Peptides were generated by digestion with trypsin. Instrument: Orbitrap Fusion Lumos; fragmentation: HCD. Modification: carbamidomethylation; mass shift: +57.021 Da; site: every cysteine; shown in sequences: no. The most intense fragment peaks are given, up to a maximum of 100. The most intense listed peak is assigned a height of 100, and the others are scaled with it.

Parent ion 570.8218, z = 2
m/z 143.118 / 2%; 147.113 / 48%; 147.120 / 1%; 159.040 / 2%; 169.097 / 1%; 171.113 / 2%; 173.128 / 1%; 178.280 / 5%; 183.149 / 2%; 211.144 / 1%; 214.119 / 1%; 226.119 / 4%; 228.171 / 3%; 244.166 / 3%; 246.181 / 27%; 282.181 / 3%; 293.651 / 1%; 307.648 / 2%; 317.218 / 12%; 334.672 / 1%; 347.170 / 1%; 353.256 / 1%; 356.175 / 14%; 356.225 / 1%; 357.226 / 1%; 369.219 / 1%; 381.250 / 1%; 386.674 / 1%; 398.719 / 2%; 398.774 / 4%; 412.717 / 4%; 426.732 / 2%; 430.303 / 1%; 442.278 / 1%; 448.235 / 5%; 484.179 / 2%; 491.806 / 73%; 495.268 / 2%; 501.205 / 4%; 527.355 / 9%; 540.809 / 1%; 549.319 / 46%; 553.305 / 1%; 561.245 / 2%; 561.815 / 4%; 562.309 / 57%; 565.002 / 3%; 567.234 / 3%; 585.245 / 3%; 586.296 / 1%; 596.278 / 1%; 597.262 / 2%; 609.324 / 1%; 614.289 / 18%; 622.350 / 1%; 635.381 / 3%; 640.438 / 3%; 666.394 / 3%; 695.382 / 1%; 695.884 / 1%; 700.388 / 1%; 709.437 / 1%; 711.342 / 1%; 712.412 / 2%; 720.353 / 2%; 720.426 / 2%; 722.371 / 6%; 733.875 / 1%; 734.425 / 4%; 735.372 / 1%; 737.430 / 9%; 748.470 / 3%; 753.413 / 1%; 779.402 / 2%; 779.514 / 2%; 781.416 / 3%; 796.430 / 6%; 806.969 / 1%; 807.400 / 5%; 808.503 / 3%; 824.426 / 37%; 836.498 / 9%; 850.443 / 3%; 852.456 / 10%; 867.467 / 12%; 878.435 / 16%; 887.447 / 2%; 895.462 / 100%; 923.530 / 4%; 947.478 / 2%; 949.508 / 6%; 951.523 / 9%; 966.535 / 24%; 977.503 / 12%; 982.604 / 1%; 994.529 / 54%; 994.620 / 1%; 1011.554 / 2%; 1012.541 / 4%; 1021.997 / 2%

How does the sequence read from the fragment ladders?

The precursor ion at m/z 570.8218 carries charge 2+, so its neutral mass is 1139.629 Da.

y-ion series, C-terminus onward, starting at 19.018 (water plus a proton):
y1 147.113: +128.095 = K
y2 246.181: +99.068 = V
y3 317.218: +71.037 = A
y4 430.303: +113.085 = L/I
y5 527.355: +97.052 = P
y6 640.438: +113.083 = L/I
y? 982.604: +342.166 = a mass that would fit R + W
Taking the last y ion from MH+ leaves 158.03 = D with the terminal +43.01

b series read N-terminus first; origin at a proton (1.007):
b1 159.040: +158.033 = D with the terminal +43.01
b? 501.205: +342.165 = a mass that would fit R + W
b? 614.289: +113.084 = L/I
b? 711.342: +97.053 = P
b? 824.426: +113.084 = L/I
b? 895.462: +71.036 = A
b? 994.529: +99.067 = V
Whole peptide (MH+, less water) minus the last b ion: 128.10 = K

The steps fix [+43.0058]-D[342.165 Da]LPLAVK, where a mass stands for residues that they leave open. L stands for leucine or isoleucine, which have the same mass.

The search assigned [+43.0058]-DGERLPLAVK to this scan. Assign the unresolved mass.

GER accounts for the 342.165 gap (calc. 342.165).
Total: 1139.630 Da calculated, 1139.629 Da from the precursor.

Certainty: 0.85
Annotated peaks:
* 143.118 = internal AV-CO
* 147.113 = y1
* 159.040 = b1
* 171.113 = internal AV
* 183.149 = internal LP-CO
* 211.144 = internal LP
* 228.171 = y2-H2O
* 246.181 = y2
* 282.181 = internal PLA
* 307.648 = b5 2+
* 317.218 = y3
* 347.170 = b6-H2O 2+
* 356.175 = b6 2+
* 381.250 = internal PLAV
* 398.774 = y7 2+
* 412.717 = b7 2+
* 430.303 = y4
* 448.235 = b8 2+
* 484.179 = b4-NH3
* 491.806 = y9 2+
* 501.205 = b4
* 527.355 = y5
* 561.815 = precursor-H2O 2+
* 562.309 = precursor-NH3 2+
* 586.296 = a5
* 596.278 = b5-H2O
* 597.262 = b5-NH3
* 614.289 = b5
* 640.438 = y6
* 711.342 = b6
* 779.514 = y7-NH3
* 796.430 = a7
* 807.400 = b7-NH3
* 824.426 = b7
* 867.467 = a8
* 878.435 = b8-NH3
* 895.462 = b8
* 966.535 = a9
* 977.503 = b9-NH3
* 982.604 = y9
* 994.529 = b9